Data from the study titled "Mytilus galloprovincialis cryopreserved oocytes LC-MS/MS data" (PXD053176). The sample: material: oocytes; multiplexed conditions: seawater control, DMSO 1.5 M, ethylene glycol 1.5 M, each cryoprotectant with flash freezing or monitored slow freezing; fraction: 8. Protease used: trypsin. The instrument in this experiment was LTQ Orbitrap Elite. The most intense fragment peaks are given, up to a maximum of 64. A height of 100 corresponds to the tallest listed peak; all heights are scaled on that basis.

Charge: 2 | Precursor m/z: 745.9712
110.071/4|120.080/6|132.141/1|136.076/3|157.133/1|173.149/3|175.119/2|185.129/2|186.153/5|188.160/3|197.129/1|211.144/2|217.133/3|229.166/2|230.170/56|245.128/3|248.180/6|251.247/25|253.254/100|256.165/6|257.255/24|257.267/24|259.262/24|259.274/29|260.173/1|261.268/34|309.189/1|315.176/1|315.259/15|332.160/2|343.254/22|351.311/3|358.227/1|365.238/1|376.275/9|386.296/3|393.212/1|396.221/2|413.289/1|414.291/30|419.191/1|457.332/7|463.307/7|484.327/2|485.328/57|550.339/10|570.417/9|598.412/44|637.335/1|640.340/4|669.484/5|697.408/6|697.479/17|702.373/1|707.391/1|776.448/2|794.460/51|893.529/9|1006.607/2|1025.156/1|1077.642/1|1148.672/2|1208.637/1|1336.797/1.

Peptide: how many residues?
Residue count: 10.

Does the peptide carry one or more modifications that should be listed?
Yes. Modification entry: a TMT 6/10/11-plex tag on the N-terminus and a TMT 6/10/11-plex tag on K10.

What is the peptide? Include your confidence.
[TMT6plex]-LAALVPFSSK[TMT6plex] (0.99)

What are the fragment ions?
mz,ion
120.080,imm(F)
157.133,int. AL-CO
185.129,int. AL
197.129,int. VP
217.133,int. PF-CO
230.170,intact tag
245.128,int. PF
256.165,int. AAL
315.259,a1
332.160,int. PFS
343.254,b1
376.275,y1
386.296,a2
414.291,b2
419.191,int. PFSS
457.332,a3
463.307,y2
485.328,b3
550.339,y3
570.417,a4
598.412,b4
669.484,a5
697.408,y4
697.479,b5
776.448,y5-H2O
794.460,y5
893.529,y6
1006.607,y7
1077.642,y8

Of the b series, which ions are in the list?
b1, b2, b3, b4 and b5.

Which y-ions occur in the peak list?
y1, y2, y3, y4, y5, y6, y7 and y8.